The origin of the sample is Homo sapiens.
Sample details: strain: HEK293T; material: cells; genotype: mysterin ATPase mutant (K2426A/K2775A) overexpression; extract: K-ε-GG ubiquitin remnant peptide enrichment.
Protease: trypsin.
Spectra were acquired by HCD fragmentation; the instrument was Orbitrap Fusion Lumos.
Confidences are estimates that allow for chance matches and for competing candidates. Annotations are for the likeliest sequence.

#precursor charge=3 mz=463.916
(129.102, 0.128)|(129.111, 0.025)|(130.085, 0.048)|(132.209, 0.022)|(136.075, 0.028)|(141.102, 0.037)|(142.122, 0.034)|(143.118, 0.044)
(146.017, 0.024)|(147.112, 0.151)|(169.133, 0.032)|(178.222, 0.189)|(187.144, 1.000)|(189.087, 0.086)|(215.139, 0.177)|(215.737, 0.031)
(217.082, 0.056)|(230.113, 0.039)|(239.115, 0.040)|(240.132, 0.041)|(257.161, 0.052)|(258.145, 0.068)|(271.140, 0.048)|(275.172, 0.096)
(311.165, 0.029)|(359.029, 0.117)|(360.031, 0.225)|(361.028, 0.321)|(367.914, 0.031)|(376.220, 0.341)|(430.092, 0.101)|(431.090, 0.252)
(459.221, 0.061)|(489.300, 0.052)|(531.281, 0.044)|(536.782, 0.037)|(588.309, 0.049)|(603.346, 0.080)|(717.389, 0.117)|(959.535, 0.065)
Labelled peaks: 147.11 [y1 +K]; 275.17 [y2 +Q]; 376.22 [y3 +T]; 489.30 [y4 +I]; 603.35 [y5 +N]; 717.39 [y6 +N]; 959.54 [y7 +K(gg)]; 588.31 [y9 2+ +SE]; 215.14 [b2 +TL]; 129.10 [y1-H2O]; 130.09 [y1-NH3]; 257.16 [y2-H2O]; 258.15 [y2-NH3]; 187.14 [a2]; 189.09 [SE-CO internal]; 217.08 [SE internal]; 230.11 [TQ internal]; 459.22 [SEK(gg) internal]
Potential peptides:
1. TLSEK(gg)NNITQK, high, 99%
Mods: a diglycine remnant of ubiquitin on K5; Theoretical neutral mass: 1388.7260 Da; Bonds covered: 8 of 10; Protein's organism: Homo sapiens; Neutral mass: 1388.726 Da; Stretches of unproven order: T1-L2, S3-E4